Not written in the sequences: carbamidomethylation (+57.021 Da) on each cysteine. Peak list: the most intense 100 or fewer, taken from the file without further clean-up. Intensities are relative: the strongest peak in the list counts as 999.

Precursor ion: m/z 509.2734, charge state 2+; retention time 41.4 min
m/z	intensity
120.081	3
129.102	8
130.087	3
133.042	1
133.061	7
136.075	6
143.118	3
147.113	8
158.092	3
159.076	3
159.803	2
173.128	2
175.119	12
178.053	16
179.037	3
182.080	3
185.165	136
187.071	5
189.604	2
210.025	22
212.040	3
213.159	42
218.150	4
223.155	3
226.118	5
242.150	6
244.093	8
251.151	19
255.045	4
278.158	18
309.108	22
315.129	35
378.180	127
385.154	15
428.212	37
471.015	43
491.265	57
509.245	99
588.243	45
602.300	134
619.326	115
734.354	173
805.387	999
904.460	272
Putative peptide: IVADQLCAK
Certainty: almost certain
Other possibilities: nothing close
Formula: C43H76N12O14S; Theoretical neutral mass: 1016.5325 Da; Matched intensity: 86%; Bonds covered: 8 of 8; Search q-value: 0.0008; Protein match: IST1 homolog (IST1, P53990); Location: 119-127; Order not shown by the fragments: none
Explained peaks:
y1-H2O 129.102
y1-NH3 130.087
imm C(cam) 133.042
y1 147.113
internal AD-CO 159.076
a2 185.165
internal AD 187.071
b2 213.159
y2 218.150
internal QL 242.150
internal DQ 244.093
internal ADQ 315.129
y3 378.180
internal ADQL 428.212
y4 491.265
y5-NH3 602.300
y5 619.326
y6 734.354
y7 805.387
y8 904.460

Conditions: The biological material was derived from Homo sapiens. Sample details: clinical group: ovarian cancer metastasis; extract: ECM enrichment, urea solubilization, trypsin digest. Digested with trypsin. Run on Q Exactive.